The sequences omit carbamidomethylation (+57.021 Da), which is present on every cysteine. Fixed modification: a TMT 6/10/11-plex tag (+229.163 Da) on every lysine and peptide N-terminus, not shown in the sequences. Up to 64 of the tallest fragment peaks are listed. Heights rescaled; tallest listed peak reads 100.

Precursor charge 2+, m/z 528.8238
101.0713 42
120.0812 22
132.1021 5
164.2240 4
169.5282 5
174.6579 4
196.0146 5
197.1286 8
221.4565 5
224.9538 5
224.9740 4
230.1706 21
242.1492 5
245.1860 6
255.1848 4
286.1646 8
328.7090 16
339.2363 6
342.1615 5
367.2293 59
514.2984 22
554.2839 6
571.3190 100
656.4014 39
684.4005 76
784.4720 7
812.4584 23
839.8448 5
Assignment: HFGLQIL
Confidence: 99%
Competing matches: none found
PTMs: only the fixed ones | Elemental formula: C48[13C]4H82N11[15N]O11 | Calculated monoisotopic mass: 1055.6331 Da | Precursor error: -0.0 ppm | Share of listed intensity explained: 76% | Bond coverage: 6 of 6 | Organism: Homo sapiens | Measured neutral mass: 1055.633 Da
Annotated peaks:
571.3190,b3
684.4005,b4
367.2293,b1
101.0713,Imm-Q
812.4584,b5
514.2984,b2
120.0812,Imm-F
230.1706,intact tag
784.4720,a5
339.2363,a1
245.1860,y2
242.1492,int. LQ
132.1021,y1

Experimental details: Source organism: Homo sapiens. Conditions of this sample: material: lysate mix of HEK293, K-562, HepG2 cells and placenta; method: kinobeads pull-down, TMT labelled. For digestion, trypsin was used.